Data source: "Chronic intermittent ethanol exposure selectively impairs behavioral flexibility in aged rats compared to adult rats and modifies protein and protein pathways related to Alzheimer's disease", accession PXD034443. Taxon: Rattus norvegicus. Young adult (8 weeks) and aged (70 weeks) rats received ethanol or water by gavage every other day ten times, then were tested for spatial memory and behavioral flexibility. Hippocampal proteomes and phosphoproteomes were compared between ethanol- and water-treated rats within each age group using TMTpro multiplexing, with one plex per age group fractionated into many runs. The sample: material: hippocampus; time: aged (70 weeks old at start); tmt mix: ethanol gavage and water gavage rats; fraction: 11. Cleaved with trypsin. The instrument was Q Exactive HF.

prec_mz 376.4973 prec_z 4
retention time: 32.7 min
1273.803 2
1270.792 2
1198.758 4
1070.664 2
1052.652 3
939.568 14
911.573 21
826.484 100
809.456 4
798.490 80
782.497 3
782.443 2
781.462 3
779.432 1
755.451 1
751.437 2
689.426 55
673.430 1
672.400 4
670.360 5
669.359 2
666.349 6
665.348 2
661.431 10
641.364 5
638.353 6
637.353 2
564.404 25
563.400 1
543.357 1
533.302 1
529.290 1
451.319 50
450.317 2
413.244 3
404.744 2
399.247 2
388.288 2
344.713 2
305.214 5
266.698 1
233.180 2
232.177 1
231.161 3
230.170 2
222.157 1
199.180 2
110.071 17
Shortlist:
1. [TMTpro]-RVEHILK[TMTpro] [99%]
Modifications: a TMTpro tag on the N-terminus and a TMTpro tag on K7
Molecular formula: C56[13C]14H121N15[15N]4O16
Error: +0.7 ppm
Cleavages seen: 5 of 6
From protein: Disabled homolog 2-interacting protein (Dab2ip, Q6P730)
Residues: 17-23
Observed mass: 1501.960 Da
Order taken from the database: V2-E3
Annotated peaks: 110.071 = immonium H | 231.161 = b1++ | 305.214 = intact tag | 404.744 = b4-H2O++ | 451.319 = y1 | 543.357 = b2-NH3 | 564.404 = y2 | 661.431 = a3 | 672.400 = b3-NH3 | 689.426 = b3 | 798.490 = a4 | 809.456 = b4-NH3 | 826.484 = b4 | 911.573 = a5 | 939.568 = b5 | 1052.652 = b6